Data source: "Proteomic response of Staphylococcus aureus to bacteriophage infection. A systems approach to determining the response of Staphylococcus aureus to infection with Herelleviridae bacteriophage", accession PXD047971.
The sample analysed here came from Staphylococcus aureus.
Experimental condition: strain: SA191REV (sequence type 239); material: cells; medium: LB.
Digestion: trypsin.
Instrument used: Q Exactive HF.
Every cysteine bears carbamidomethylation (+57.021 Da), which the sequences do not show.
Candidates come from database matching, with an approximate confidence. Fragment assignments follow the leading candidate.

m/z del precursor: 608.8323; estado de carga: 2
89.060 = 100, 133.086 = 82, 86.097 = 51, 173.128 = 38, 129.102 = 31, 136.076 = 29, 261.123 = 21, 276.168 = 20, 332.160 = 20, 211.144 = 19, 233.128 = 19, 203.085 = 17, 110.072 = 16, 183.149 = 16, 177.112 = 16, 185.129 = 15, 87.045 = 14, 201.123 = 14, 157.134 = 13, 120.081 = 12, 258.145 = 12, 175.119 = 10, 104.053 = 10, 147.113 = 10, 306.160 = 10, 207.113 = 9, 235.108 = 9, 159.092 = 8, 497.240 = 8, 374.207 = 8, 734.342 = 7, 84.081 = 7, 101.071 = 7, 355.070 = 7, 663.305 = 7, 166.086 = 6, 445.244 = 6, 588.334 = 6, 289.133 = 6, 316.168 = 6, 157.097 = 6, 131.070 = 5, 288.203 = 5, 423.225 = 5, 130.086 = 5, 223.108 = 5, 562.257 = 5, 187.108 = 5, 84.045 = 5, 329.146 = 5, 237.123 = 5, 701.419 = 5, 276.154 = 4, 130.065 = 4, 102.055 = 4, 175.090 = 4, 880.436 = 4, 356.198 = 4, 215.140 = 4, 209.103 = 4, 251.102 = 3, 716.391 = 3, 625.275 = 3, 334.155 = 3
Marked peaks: 147.11 y1; 588.33 y5; 701.42 y6; 201.12 b2; 129.10 y1-H2O; 130.09 y1-NH3; 173.13 a2; 84.05 E-H2O immonium; 84.08 K-NH3 immonium; 86.10 L/I immonium; 101.07 Q immonium; 102.06 E immonium; 159.09 W immonium
Proposed peptide: TVEWLAEQLK [fairly high, 90%]
PTMs: none
Formula: C56H89N13O17
Calculated monoisotopic mass: 1215.6499 Da
Precursor error: +0.1 ppm
Precursor neutral mass: 1215.650 Da
Residues the ladder does not order: T1-V2, E3-W4, A6-L9